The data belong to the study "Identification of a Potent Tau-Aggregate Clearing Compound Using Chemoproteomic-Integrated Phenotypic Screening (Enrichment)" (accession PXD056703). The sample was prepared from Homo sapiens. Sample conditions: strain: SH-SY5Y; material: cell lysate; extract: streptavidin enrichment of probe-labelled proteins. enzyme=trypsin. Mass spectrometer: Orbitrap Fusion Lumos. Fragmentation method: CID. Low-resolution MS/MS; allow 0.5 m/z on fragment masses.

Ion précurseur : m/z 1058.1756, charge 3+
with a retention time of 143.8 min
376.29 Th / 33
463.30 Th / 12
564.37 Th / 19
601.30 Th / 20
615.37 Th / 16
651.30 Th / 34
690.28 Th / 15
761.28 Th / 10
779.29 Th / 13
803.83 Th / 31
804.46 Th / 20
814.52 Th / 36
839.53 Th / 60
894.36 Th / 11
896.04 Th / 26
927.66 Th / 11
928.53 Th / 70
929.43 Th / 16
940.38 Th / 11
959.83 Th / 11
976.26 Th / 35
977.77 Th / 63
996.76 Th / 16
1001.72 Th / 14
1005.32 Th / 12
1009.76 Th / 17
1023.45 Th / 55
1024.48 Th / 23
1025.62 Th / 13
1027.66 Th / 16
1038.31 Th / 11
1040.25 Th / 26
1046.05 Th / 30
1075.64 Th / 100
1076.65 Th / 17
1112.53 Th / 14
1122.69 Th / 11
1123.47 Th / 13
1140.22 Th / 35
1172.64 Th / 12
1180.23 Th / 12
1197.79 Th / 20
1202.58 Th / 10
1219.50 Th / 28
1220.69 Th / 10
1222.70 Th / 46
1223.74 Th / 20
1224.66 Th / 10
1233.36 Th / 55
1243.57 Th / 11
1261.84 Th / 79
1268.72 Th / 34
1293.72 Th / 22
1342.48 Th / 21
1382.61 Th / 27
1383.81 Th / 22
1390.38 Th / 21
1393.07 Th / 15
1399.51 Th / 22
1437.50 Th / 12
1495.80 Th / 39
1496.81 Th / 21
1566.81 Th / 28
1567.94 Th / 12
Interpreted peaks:
| m/z | ion |
|---|---|
| 1075.64 | y7 |
| 1261.84 | b22++ |
| 928.53 | y6 |
| 977.77 | y15++ |
| 839.53 | y13++ |
| 1023.45 | b9 |
| 1233.36 | y20++ |
| 1222.70 | y8 |
| 1495.80 | b13 |
| 814.52 | y5 |
| 1140.22 | y18++ |
| 976.26 | b18++ |
| 1268.72 | y21++ |
| 651.30 | y4 |
| 376.29 | y1 |
| 1219.50 | b11 |
| 1566.81 | b14 |
| 1382.61 | b12 |
| 896.04 | y14++ |
| 1024.48 | b9 M+1 |
| 1383.81 | b12 M+1 |
| 1293.72 | y9 |
| 1399.51 | b25++ |
| 1390.38 | b25-H2O++ |
| 1342.48 | y22++ |
| 1496.81 | b13 M+1 |
| 1223.74 | y8 M+1 |
| 1197.79 | y19++ |
| 564.37 | y3 |
| 1076.65 | y7 M+1 |
| 929.43 | y6 M+1 |
| 1393.07 | y23++ |
| 690.28 | b6-H2O |
| 779.29 | b7 |
| 1180.23 | b21++ |
| 463.30 | y2 |
| 1567.94 | b14 M+1 |
| 894.36 | b8 |
| 940.38 | b17++ |
| 1220.69 | b11 M+1 |
| 761.28 | b7-H2O |
Putative IDs:
1) EC(cam)VTFAADEPVYIAGQQAFFNYSTSK(tmt), almost certain
Modified residues: carbamidomethylation on C2 and a TMT 6/10/11-plex tag on K26
Calculated monoisotopic mass: 3171.5062 Da
Explained intensity: 78%
Cleavages seen: 20 of 25
Source protein: Heterogeneous nuclear ribonucleoprotein L-like (HNRNPLL, Q8WVV9)
Precursor neutral mass: 3171.505 Da
Order taken from the database: E1-V3, P10-V11, G15-Q17